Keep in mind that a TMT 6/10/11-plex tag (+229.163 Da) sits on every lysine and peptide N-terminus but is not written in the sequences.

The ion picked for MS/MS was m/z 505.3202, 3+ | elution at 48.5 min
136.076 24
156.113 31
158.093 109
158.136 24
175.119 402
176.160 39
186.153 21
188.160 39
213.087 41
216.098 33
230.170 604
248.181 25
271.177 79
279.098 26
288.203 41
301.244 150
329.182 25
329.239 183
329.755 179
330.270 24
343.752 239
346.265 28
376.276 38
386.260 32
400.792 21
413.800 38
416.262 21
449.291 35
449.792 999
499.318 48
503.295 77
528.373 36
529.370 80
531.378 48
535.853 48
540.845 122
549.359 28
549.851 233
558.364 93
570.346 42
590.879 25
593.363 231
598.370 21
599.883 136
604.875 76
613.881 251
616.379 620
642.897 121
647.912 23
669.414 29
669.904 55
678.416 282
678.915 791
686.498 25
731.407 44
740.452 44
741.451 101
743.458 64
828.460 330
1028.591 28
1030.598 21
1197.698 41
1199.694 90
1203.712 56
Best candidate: VKPDISQLR
Conf.: near certain, 99%
Elemental formula: C62[13C]8H122N16[15N]2O18
Precursor mass error: -0.4 ppm
Bond coverage: 8 of 8
Measured neutral mass: 1512.939 Da
Fragment annotation: 175.119 y1+, 288.203 y2+, 416.262 y3+, 503.295 y4+, 616.379 y5+, 731.407 y6+, 828.460 y7+, 593.363 y8++, 329.239 b1+, 686.498 b2+, 343.752 b2++, 449.792 b4++, 549.851 b6++, 613.881 b7++, 158.093 y1-NH3+, 271.177 y2-NH3+, 598.370 y5-H2O+, 540.845 b6-H2O++, 604.875 b7-H2O++, 301.244 a1+, 499.318 p-H2O+++, 213.087 int. PD, 216.098 int. SQ, 329.182 int. ISQ, 570.346 int. KPD, 230.170 whole tag

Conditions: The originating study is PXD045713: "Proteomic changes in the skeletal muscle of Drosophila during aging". Species: Drosophila melanogaster. The study asks how the skeletal muscle proteome of Drosophila changes with age, as part of work on the ubiquitin-conjugating enzyme UBE2D/eff in proteostasis. Thoraces from young (1-week) and old (8-week) male w1118 flies (5 biological replicates each) were TMT-labelled, pooled and fractionated, so every run holds all samples. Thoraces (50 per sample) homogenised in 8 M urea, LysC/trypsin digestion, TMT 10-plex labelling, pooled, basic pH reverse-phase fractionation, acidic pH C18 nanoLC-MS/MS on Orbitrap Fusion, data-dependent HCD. Protease used: trypsin. MS/MS on Orbitrap Fusion, fragmentation by HCD.